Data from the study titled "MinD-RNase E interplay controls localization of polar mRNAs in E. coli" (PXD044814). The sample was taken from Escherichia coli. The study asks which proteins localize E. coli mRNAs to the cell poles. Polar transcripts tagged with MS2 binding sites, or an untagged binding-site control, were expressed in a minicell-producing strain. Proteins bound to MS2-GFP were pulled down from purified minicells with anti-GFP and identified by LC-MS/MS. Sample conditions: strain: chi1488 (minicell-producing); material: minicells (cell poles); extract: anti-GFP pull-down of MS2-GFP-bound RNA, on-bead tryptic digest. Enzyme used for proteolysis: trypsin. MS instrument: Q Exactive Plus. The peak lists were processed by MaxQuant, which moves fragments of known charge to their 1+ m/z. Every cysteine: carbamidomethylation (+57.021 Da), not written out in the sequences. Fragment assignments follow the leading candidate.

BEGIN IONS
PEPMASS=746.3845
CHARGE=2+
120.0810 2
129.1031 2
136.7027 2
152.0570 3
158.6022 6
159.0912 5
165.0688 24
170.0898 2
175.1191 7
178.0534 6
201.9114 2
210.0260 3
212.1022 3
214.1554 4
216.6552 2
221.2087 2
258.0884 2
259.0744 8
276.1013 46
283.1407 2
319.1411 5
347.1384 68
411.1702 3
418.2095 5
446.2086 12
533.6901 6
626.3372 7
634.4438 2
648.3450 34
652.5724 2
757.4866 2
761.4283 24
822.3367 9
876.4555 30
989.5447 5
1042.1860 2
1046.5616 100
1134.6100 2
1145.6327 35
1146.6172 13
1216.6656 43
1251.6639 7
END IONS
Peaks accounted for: 175.12 y1 +R; 648.35 y5; 761.43 y6 +L; 876.46 y7 +D; 989.54 y8 +L; 1046.56 y9 +G; 1145.63 y10 +V; 1216.67 y11 +A; 276.10 b2 +M[Oxidation]Q; 347.14 b3 +A; 446.21 b4 +V; 212.10 b2-CH4SO; 258.09 b2-H2O; 259.07 b2-NH3; 283.14 b3-CH4SO; 319.14 a3; 418.21 a4; 120.08 immonium F
Peptide call: M[Oxidation]QAVGLDLPFQTR - 0.99
Monoisotopic mass: 1490.7551 Da; Precursor error: -0.5 ppm; Intensity explained: 78%; Precursor neutral mass: 1490.754 Da